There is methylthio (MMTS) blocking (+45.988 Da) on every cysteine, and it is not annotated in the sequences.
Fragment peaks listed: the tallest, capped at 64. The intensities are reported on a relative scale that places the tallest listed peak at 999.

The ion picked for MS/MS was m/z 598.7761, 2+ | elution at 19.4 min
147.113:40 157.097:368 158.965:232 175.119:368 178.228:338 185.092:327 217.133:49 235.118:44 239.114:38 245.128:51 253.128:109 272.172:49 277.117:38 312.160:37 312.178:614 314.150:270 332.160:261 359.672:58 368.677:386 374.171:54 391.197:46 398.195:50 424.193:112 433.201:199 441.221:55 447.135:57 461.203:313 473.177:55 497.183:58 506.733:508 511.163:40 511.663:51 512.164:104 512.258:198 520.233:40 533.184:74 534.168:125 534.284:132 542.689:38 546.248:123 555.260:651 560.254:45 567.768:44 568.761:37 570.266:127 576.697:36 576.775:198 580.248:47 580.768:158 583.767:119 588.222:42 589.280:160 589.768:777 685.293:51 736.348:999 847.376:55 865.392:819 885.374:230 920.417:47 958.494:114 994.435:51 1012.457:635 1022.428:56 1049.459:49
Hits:
  SPFEHSAEHR (near certain, 99%)
Modified residues: none
Formula: C51H73N17O17
Observed mass: 1195.538 Da
Order not shown by the fragments: H5-S6
Marked peaks:
147.113 40 ?
157.097 368 a2
158.965 232 ?
175.119 368 y1
178.228 338 ?
185.092 327 b2
217.133 49 int PF-CO
235.118 44 ?
239.114 38 ?
245.128 51 int PF
253.128 109 ?
272.172 49 ?
277.117 38 int FE
312.160 37 ?
312.178 614 y2
314.150 270 b3-H2O
332.160 261 b3
359.672 58 y6-H2O++
368.677 386 y6++
374.171 54 int PFE
391.197 46 ?
398.195 50 ?
424.193 112 y3-NH3
433.201 199 y7++
441.221 55 y3
447.135 57 ?
461.203 313 b4
473.177 55 ?
497.183 58 ?
506.733 508 y8++
511.163 40 ?
511.663 51 ?
512.164 104 ?
512.258 198 y4
520.233 40 ?
533.184 74 ?
534.168 125 ?
534.284 132 ?
542.689 38 ?
546.248 123 ?
555.260 651 y9++
560.254 45 ?
567.768 44 ?
568.761 37 ?
570.266 127 ?
576.697 36 ?
576.775 198 ?
580.248 47 b5-H2O
580.768 158 ?
583.767 119 ?
588.222 42 ?
589.280 160 ?
589.768 777 parent-H2O++
685.293 51 b6
736.348 999 y6
847.376 55 y7-H2O
865.392 819 y7
885.374 230 b8
920.417 47 ?
958.494 114 ?
994.435 51 a9
1012.457 635 y8
1022.428 56 b9
1049.459 49 ?

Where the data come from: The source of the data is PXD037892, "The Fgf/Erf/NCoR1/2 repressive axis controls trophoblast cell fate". The sample was obtained from Mus musculus. Recorded for this sample: strain: TSGFP trophoblast stem cell line; material: trophoblast stem cells; genotype: Tbl1x-3xFlag overexpression; treatment: PD0325901; dose: 3 µM; extract: anti-FLAG co-immunoprecipitation of nuclear extract, on-bead digest; method: Orbitrap Fusion Lumos. The enzyme used for digestion was trypsin. Precursors were fragmented using HCD.